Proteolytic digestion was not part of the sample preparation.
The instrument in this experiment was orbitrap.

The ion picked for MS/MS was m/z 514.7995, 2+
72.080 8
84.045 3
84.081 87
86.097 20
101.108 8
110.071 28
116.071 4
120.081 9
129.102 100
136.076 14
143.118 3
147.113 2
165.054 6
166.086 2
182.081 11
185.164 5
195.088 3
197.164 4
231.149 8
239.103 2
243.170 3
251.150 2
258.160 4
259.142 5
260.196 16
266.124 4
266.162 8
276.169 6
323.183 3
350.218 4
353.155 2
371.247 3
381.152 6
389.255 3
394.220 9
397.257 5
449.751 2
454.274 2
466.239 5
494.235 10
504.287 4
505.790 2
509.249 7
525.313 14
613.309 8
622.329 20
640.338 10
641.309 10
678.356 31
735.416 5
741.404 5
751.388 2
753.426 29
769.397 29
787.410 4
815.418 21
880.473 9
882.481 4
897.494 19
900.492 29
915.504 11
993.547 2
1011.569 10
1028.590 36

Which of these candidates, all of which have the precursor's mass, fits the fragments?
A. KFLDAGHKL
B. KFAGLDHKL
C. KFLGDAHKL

The answer is KFLDAGHKL, option A.

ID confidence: 0.99
Fragment ions:
  84.08 immonium K-NH3
  86.10 immonium L/I
  101.11 a1
  110.07 immonium H
  120.08 immonium F
  243.17 y2-NH3
  258.16 b2-H2O
  259.14 b2-NH3
  260.20 y2
  266.12 int. AGH
  276.17 b2
  323.18 int. GHK
  371.25 b3-H2O
  381.15 int. DAGH
  389.26 b3
  394.22 int. AGHK
  397.26 y3
  454.27 y4
  504.29 b4
  505.79 precursor-H2O++
  525.31 y5
  622.33 y6-H2O
  640.34 y6
  735.42 y7-H2O
  741.40 a7
  751.39 b7-H2O
  753.43 y7
  769.40 b7
  880.47 b8-NH3
  882.48 y8-H2O
  897.49 b8
  900.49 y8
  1028.59 precursor